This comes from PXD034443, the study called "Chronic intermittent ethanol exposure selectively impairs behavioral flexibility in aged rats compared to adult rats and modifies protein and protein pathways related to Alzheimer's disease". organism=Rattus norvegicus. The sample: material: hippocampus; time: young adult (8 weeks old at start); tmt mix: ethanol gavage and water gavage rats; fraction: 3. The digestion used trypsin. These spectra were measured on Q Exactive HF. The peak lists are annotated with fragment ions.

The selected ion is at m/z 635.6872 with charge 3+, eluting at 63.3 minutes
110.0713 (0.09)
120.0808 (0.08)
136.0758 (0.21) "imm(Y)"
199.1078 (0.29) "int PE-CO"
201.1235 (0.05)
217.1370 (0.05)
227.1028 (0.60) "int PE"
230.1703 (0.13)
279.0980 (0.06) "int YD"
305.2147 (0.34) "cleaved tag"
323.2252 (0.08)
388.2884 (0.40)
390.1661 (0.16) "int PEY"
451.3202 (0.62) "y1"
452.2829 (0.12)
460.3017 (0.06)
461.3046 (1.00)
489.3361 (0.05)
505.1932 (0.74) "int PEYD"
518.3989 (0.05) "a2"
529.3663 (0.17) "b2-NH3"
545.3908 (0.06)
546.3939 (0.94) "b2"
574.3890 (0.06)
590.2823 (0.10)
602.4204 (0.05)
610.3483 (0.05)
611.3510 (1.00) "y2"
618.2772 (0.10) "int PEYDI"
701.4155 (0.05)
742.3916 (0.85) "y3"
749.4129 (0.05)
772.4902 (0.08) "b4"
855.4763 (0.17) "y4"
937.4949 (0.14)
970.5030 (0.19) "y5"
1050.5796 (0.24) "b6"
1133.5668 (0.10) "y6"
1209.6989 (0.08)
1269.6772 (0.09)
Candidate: LK(tmtpro)PEYDIMC(cam)K(tmtpro) (prob. 0.99)
PTMs: a TMTpro tag on K2, carbamidomethylation on C9 and a TMTpro tag on K10
Formula: C73[13C]14H143N15[15N]4O23S2
Calculated mass: 1904.0397 Da
Precursor mass error: +0.1 ppm
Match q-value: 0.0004
Protein: Obg-like ATPase 1 (Ola1, A0JPJ7)
Protein positions: 179-188
Species: Rattus norvegicus
Residues whose order the peaks leave open: L1-K2, P3-E4